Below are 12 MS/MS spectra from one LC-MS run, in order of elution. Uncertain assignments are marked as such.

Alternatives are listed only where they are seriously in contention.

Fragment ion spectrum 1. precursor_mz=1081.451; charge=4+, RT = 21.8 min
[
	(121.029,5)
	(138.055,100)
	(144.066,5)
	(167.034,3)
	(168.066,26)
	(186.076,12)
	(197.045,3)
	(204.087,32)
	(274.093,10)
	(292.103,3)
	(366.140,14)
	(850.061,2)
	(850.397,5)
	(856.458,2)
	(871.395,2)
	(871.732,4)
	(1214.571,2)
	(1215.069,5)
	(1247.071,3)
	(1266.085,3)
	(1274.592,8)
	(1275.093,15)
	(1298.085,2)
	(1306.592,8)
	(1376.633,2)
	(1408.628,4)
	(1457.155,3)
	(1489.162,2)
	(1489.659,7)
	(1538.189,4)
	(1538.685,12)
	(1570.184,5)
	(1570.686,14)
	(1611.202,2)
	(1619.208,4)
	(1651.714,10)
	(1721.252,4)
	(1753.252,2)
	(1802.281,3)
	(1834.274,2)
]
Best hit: no peptide assigned

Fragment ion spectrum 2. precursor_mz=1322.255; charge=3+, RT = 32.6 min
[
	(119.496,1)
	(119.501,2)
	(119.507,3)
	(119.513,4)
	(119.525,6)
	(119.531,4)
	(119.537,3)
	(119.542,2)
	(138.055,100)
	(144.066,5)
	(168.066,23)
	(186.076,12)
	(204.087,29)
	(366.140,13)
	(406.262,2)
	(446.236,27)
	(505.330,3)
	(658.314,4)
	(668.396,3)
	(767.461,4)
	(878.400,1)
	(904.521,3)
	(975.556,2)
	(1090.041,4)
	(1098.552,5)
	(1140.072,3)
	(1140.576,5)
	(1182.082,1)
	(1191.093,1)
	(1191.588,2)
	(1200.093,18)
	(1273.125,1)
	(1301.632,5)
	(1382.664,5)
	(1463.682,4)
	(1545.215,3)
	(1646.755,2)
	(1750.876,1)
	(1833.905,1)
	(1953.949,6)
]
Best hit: [TMTpro]-TVYVHAN[Glycan:HexNAc4Hex5Fuc1]QTGYPDPSSR
Confidence: probable
Other contenders: none found
Order taken from the database: N7-T9, G10-Y11, P12-D13, P14-R17
Peak annotations:
138.055	HexNAc fragment oxonium
144.066	HexNAc fragment oxonium
168.066	HexNAc-2H2O oxonium
186.076	HexNAc-H2O oxonium
204.087	HexNAc oxonium
366.140	HexHexNAc oxonium
406.262	b_1
446.236	y_4
505.330	b_2
658.314	y_6
668.396	b_3
767.461	b_4
878.400	y_8
904.521	b_5
975.556	b_6
1098.552	Y0++
1200.093	Y1++
1273.125	Y1+Fuc++
1301.632	Y2++
1382.664	Y3++
1463.682	Y4++
1750.876	b_13

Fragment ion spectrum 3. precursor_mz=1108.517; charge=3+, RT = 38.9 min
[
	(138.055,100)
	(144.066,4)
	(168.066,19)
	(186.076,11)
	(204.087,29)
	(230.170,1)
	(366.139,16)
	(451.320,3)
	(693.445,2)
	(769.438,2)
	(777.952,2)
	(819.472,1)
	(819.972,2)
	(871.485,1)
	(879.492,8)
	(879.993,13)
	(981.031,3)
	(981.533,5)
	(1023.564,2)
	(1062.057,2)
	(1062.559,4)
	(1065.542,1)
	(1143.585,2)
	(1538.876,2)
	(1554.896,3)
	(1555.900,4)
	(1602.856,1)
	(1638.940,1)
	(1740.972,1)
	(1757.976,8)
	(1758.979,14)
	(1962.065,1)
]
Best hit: [TMTpro]-NISQDLEK[TMTpro], glycosylated (about 1769 Da of glycan, composition uncertain)
Confidence: probable
Other contenders: none found
Peak annotations:
138.055	HexNAc fragment oxonium
144.066	HexNAc fragment oxonium
168.066	HexNAc-2H2O oxonium
186.076	HexNAc-H2O oxonium
204.087	HexNAc oxonium
366.139	HexHexNAc oxonium
451.320	y_1
693.445	y_3
777.952	Y0++
879.492	Y1++
879.993	Y1++ isotope
981.031	Y2++
981.533	Y2++ isotope
1023.564	y_6
1062.057	Y3++
1062.559	Y3++ isotope
1554.896	Y0
1555.900	Y0 isotope
1757.976	Y1
1758.979	Y1 isotope

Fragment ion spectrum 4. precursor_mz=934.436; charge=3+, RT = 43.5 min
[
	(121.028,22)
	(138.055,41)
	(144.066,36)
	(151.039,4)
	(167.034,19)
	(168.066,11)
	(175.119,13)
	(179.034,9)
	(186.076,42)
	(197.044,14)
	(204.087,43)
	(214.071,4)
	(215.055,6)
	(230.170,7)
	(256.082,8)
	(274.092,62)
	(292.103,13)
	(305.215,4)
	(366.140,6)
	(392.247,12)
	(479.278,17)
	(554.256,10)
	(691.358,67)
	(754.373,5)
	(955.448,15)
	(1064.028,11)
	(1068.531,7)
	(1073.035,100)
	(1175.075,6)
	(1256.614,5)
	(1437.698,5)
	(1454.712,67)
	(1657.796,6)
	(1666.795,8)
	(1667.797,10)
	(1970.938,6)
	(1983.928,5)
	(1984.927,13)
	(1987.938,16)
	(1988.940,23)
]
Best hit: [TMTpro]-SSPDPTSTLSNTVSYER and O-linked sugar of composition HexNAc1Hex1NeuAc1 (+656.228 Da), position not fixed by the fragments
Confidence: probable
Other contenders: none found
Peak annotations:
138.055	HexNAc fragment oxonium
144.066	HexNAc fragment oxonium
168.066	HexNAc-2H2O oxonium
175.119	y_1
186.076	HexNAc-H2O oxonium
204.087	HexNAc oxonium
274.092	NeuAc-H2O oxonium
292.103	NeuAc oxonium
305.215	cleaved tag
366.140	HexHexNAc oxonium
392.247	b_1
479.278	b_2
554.256	y_4
691.358	b_4
754.373	y_6
955.448	y_8
1068.531	y_9
1073.035	Y0++
1256.614	y_11
1437.698	y_13-NH3
1454.712	y_13
1666.795	y_15
1667.797	y_15 isotope
1970.938	b_16

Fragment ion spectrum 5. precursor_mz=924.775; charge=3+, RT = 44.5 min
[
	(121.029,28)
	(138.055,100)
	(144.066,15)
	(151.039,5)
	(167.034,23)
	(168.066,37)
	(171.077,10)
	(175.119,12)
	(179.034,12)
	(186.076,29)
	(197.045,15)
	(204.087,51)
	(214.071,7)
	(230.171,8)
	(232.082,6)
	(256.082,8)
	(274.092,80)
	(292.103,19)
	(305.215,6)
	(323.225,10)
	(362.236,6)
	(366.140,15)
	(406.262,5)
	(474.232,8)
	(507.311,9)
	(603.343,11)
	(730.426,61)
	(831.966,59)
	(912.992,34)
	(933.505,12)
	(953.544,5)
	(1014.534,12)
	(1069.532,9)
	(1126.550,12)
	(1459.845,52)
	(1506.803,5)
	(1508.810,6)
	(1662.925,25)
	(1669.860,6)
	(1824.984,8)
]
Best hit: none found

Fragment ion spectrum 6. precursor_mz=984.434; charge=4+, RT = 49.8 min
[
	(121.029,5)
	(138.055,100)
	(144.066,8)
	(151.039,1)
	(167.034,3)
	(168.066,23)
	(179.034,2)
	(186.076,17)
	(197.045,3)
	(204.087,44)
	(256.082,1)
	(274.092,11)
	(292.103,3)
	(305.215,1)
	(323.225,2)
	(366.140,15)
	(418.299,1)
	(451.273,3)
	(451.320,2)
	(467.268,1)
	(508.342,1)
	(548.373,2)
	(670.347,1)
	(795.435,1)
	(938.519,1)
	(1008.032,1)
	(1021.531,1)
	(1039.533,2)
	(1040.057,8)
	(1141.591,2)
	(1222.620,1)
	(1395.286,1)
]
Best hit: unknown

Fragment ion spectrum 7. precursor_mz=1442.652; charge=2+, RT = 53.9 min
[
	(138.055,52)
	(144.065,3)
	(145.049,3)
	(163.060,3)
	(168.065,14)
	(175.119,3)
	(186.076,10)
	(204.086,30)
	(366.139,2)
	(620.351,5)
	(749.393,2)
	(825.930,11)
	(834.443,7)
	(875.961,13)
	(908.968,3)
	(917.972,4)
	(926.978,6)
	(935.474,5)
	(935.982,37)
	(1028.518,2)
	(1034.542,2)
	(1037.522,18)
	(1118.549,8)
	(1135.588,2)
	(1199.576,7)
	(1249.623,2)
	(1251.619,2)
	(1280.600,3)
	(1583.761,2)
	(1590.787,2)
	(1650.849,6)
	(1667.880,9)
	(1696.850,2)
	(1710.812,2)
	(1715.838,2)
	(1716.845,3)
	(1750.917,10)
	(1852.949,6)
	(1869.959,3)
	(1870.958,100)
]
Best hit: [TMTpro]-N[Glycan:HexNAc2Hex5]NTVWEFANIR
Confidence: probable
Other contenders: none found
Order taken from the database: F7-I10
Peak annotations:
138.055	HexNAc fragment oxonium
144.065	HexNAc fragment oxonium
168.065	HexNAc-2H2O oxonium
175.119	y_1
186.076	HexNAc-H2O oxonium
204.086	HexNAc oxonium
366.139	HexHexNAc oxonium
620.351	y_5
749.393	y_6
834.443	Y0++
935.474	y_7
935.982	Y1++
1034.542	y_8
1037.522	Y2++
1135.588	y_9
1199.576	Y4++
1249.623	y_10
1280.600	Y5++
1667.880	Y0
1870.958	Y1

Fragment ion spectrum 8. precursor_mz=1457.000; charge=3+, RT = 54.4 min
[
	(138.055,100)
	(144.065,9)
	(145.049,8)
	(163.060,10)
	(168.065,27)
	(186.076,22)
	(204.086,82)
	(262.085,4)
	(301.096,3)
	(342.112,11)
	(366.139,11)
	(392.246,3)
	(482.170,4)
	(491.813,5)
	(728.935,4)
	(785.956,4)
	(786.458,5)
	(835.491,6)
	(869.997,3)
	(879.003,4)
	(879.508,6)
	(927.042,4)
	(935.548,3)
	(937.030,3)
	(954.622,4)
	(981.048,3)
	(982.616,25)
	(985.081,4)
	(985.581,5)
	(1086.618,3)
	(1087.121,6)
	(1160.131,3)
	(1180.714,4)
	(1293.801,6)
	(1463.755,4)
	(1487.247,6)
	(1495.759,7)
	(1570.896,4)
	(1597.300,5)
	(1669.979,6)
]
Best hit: unidentified

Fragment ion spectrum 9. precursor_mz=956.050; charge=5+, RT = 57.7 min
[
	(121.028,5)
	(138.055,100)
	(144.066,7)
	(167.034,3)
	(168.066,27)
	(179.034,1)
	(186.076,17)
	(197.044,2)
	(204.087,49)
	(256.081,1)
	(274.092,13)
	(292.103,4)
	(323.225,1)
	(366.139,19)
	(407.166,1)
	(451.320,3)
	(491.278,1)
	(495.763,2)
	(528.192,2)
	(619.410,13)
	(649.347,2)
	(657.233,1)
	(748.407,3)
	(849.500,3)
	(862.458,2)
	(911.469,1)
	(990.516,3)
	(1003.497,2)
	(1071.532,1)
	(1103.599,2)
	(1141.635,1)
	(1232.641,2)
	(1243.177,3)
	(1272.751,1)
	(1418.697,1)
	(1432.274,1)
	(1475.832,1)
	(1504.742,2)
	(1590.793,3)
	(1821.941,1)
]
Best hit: no reliable match

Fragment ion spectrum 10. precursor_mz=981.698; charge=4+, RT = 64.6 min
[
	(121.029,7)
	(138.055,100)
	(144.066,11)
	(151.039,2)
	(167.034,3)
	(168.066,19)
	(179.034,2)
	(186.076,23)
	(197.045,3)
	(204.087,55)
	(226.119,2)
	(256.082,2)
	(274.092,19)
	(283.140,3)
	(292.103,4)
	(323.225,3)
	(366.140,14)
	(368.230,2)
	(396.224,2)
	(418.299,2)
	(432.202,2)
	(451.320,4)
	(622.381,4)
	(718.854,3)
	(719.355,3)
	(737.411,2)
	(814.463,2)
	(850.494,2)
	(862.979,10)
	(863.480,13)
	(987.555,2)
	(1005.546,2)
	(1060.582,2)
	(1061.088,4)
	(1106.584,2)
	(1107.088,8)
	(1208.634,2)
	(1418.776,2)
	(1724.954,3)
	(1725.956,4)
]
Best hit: unassigned

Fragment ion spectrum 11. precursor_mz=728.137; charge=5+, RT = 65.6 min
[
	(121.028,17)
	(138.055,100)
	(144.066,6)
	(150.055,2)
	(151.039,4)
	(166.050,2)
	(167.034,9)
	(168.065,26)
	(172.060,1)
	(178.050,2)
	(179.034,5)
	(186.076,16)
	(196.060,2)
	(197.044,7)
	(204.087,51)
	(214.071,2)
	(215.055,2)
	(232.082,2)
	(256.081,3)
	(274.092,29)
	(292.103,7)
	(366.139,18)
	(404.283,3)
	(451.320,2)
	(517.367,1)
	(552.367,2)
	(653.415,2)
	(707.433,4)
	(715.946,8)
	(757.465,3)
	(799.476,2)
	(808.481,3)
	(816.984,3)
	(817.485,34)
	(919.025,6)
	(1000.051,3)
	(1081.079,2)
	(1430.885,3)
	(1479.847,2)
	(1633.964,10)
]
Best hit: [TMTpro]-VLN[Glycan:HexNAc4Hex5NeuAc2]FTTK[TMTpro] via the M+1 peak
Confidence: probable
Other contenders: none found
Order taken from the database: N3-F4
Peak annotations:
138.055	HexNAc fragment oxonium
144.066	HexNAc fragment oxonium
168.065	HexNAc-2H2O oxonium
186.076	HexNAc-H2O oxonium
204.087	HexNAc oxonium
274.092	NeuAc-H2O oxonium
292.103	NeuAc oxonium
366.139	HexHexNAc oxonium
404.283	b_1
451.320	y_1
517.367	b_2
552.367	y_2
653.415	y_3
715.946	Y0++
817.485	Y1++
919.025	Y2++
1000.051	Y3++
1081.079	Y4++
1430.885	Y0
1633.964	Y1

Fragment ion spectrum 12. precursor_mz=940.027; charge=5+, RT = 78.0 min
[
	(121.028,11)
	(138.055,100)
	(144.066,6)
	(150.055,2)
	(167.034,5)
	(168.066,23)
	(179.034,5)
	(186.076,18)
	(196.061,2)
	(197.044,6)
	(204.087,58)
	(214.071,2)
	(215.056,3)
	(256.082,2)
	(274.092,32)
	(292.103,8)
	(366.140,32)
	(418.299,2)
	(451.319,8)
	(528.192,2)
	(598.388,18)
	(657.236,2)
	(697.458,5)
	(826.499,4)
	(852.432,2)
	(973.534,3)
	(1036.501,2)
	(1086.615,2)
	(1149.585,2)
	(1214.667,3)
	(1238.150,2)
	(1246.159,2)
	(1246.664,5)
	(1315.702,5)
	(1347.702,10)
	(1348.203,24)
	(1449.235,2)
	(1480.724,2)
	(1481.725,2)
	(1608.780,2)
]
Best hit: [TMTpro]-LGAC[Carbamidomethyl]N[Glycan:HexNAc4Hex5NeuAc2]DTLQQLM[Oxidation]EVFK[TMTpro]
Confidence: probable
Other contenders: none found
Order taken from the database: G2-T7
Peak annotations:
138.055	HexNAc fragment oxonium
144.066	HexNAc fragment oxonium
168.066	HexNAc-2H2O oxonium
186.076	HexNAc-H2O oxonium
204.087	HexNAc oxonium
274.092	NeuAc-H2O oxonium
292.103	NeuAc oxonium
366.140	HexHexNAc oxonium
418.299	b_1
451.319	y_1
528.192	Hex2HexNAc oxonium
598.388	y_2
657.236	HexHexNAcNeuAc oxonium
697.458	y_3
826.499	y_4
973.534	y_5
1036.501	b_7
1086.615	y_6
1149.585	b_8
1214.667	y_7
1246.159	Y0++
1246.664	Y0++ isotope
1347.702	Y1++
1348.203	Y1++ isotope
1449.235	Y2++

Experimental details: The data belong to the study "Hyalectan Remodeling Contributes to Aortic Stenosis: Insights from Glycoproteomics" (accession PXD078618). Material from Homo sapiens was analysed. Glycoproteomic profiling of human aortic valve leaflets to study extracellular matrix and proteoglycan (hyalectan) remodeling in calcific aortic valve disease. Control valves from transplant donors were compared with noncalcified and calcified regions of diseased valves, multiplexed by TMTpro labelling with a pooled reference channel. Sample details: material: aortic valve leaflet; extract: guanidine HCl extract, glycopeptide enriched (HILIC-Z); multiplexed groups: control valve, noncalcified and calcified regions of diseased valve, pooled reference. The peptides come from proteins digested with trypsin. The instrument in this experiment was Orbitrap Ascend; ions were fragmented by HCD.